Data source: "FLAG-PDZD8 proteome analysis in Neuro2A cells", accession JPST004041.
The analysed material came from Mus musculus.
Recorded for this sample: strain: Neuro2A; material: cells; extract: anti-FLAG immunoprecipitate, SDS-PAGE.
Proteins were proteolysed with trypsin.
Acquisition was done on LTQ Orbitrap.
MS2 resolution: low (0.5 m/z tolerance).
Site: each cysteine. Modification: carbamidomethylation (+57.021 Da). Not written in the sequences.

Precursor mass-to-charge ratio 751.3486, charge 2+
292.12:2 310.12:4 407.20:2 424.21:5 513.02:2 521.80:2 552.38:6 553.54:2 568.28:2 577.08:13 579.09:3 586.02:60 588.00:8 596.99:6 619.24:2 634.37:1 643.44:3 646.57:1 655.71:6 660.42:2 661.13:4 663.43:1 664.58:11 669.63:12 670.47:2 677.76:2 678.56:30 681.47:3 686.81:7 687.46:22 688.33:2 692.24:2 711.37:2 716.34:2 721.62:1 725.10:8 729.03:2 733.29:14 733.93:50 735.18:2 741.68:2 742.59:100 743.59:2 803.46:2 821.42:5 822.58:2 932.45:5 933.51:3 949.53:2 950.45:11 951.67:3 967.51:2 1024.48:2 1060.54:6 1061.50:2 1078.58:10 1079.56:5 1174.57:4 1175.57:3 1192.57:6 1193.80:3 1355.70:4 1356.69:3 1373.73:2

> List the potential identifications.
ESDGFREEKNYK, probability 99%

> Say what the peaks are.
- y2, 310.12
- y3, 424.21
- y4, 552.38
- y5, 681.47
- y9 2+, 586.02
- y10 2+, 643.44
- y11 2+, 686.81
- b7, 821.42
- b8, 950.45
- b9, 1078.58
- b10, 1192.57
- y3-NH3, 407.20
- y7-NH3, 949.53
- y9-H2O 2+, 577.08
- b7-H2O, 803.46
- b8-H2O, 932.45
- b9-H2O, 1060.54
- b10-H2O, 1174.57
- b10-H2O 2+, 588.00
- b11 2+ or y11-NH3 2+, 678.56
- precursor-H2O 2+, 742.59
- y4 13C, 553.54
- b7 13C, 822.58
- b9 13C, 1079.56

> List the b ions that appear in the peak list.
b7, b8, b9 and b10.

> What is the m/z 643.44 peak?
m/z 643.44 is assigned as y10 2+, that is, the last 10 residues (DGFREEKNYK), charge 2+.

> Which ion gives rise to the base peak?
m/z 742.59 corresponds to precursor-H2O 2+, i.e. the whole peptide after loss of water.

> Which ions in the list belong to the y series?
y2, y3, y4, y5, y9, y10 and y11.